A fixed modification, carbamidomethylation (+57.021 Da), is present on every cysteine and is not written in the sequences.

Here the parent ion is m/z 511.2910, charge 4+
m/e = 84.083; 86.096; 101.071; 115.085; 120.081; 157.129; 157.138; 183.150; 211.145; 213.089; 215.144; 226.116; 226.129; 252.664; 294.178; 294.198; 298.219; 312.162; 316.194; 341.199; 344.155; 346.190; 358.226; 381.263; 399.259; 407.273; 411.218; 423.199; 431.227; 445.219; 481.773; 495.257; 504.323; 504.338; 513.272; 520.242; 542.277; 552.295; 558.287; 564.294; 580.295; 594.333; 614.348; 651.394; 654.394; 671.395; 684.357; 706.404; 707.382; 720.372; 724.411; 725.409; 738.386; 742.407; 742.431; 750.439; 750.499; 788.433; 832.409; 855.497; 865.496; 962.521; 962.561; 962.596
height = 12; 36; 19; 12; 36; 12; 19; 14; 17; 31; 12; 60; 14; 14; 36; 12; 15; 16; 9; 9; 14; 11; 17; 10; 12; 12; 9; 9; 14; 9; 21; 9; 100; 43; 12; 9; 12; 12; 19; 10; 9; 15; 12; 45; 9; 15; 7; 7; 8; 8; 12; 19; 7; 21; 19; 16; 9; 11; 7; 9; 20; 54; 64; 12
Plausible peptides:
- ALLTTNQLPQPDVFPLFK (secure, 99%)
Share of listed intensity explained: 41%
From protein: Protein AATF (AATF, Q9NY61)
Peak assignments:
  86.10 Imm-L/I
  101.07 Imm-Q
  120.08 Imm-F
  252.66 y4^2+
  294.18 y2
  344.16 int(TNQ)
  399.26 b4
  407.27 y3
  481.77 y8^2+
  504.32 y4
  594.33 y10^2+
  614.35 b6
  651.39 y5
  724.41 b7-H2O
  742.41 b7
  855.50 b8
  865.50 y7
  962.52 y8

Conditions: Sample source (organism): Homo sapiens. Sample details: strain: 585A1 induced pluripotent stem cell line; material: cells. Peptides were generated by digestion with trypsin. Spectrometer: TripleTOF 5600.